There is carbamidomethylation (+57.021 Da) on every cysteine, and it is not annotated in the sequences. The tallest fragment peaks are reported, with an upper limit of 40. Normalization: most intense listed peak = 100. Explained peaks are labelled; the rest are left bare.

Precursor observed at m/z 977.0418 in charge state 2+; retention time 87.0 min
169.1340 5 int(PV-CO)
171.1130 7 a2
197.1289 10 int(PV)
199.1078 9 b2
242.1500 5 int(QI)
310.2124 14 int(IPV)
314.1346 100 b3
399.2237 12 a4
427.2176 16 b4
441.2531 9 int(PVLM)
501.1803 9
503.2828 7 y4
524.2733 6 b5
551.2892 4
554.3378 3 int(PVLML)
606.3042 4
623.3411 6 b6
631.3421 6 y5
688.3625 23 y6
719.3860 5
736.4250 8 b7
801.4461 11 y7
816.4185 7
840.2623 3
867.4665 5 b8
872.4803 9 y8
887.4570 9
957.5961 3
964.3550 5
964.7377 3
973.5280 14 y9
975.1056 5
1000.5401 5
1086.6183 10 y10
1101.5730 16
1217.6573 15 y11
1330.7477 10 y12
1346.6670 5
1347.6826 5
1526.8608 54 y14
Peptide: [Delta:H(2)C(2)]-TADIPVLMLTALGQIQDK
Match probability: 90%
Calculated mass: 1952.0652 Da
Mass error: +1.9 ppm
Cleavages seen: 13 of 17
Precursor neutral mass: 1952.069 Da
Order not fixed by the main ion series: T1-A2, I15-K18

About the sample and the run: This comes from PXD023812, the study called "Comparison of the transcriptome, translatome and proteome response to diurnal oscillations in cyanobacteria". Sample organism: Synechocystis sp. PCC 6803 substr. GT-I. Conditions of this sample: strain: PCC 6803 substrain GT-I; material: cells; medium: BG-11; setting: turbidostat photobioreactor, artificial day-night light regime, 7% CO2. Protein cleavage by trypsin. MS2 spectra: HCD, acquired on Q Exactive HF.